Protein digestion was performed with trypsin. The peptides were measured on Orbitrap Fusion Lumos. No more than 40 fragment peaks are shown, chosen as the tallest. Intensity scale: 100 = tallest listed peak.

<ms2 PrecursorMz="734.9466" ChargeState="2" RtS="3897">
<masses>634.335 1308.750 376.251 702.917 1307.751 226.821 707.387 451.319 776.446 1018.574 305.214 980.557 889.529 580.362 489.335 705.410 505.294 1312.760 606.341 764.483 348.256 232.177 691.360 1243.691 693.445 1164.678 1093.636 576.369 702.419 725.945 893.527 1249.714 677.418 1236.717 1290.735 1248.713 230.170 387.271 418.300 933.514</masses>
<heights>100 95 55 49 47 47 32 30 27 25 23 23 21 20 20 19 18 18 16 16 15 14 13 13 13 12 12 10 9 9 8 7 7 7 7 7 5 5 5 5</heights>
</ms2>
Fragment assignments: whole tag 305.214, a1 348.256, b1 376.251, y1 451.319, b2 489.335, b3 576.369, y2 580.362, a4 677.418, y3 693.445, b4 705.410, parent-H2O 2+ 725.945, y4 764.483, b5 776.446, b6 889.529, y5 893.527, y6 980.557, b7 1018.574, y7 1093.636
Sequence: [+304.2071]-ALSEALEK[+304.2071]
Confidence in the match: near certain
PTMs: a TMTpro tag on the N-terminus and a TMTpro tag on K8; Elemental formula: C53[13C]14H115N11[15N]4O20; Explained intensity: 40%